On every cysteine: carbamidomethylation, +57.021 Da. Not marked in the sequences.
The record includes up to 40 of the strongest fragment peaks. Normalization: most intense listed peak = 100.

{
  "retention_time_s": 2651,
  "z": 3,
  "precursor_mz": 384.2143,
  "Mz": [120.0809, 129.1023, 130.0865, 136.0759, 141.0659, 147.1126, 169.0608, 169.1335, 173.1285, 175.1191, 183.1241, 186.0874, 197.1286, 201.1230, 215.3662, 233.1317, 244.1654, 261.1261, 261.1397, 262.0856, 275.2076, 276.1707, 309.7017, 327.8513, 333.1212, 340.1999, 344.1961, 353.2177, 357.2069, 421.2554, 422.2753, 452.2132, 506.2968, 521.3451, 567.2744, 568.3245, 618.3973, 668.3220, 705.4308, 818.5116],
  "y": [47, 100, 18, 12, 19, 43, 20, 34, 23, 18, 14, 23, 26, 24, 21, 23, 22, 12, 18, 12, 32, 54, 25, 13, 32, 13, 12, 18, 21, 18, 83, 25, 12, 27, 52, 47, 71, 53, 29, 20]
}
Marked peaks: Imm-F 120.0809 | y1-H2O 129.1023 | y1-NH3 130.0865 | y1 147.1126 | b2-NH3 169.0608 | int. PV-CO 169.1335 | int. LS-CO 173.1285 | b2 186.0874 | int. PV 197.1286 | int. LS 201.1230 | int. M(ox)L-CO 233.1317 | int. M(ox)L 261.1261 | int. NM(ox) 262.0856 | y2 275.2076 | int. FK 276.1707 | y5++ 309.7017 | b3 333.1212 | int. PVF 344.1961 | y6++ 353.2177 | y3 422.2753 | y4 521.3451 | y5 618.3973 | y6 705.4308 | y7 818.5116
Peptide: ANM(ox)LSPVFKK (near certain)
PTMs: oxidation on M3 | Chemical formula: C52H87N13O14S | Calculated monoisotopic mass: 1149.6216 Da | Error: -0.5 ppm | Intensity explained: 68% | Species: Stylophora pistillata | Precursor neutral mass: 1149.621 Da | Order taken from the database: A1-N2

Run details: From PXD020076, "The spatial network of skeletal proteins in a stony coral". The sample was obtained from Stylophora pistillata. The sample: material: skeleton (cleaned skeletal powder); treatment: BS3 cross-linking; extract: EDTA-soluble skeletal organic matrix. The digest was prepared with trypsin. Spectra were acquired on Q Exactive HF.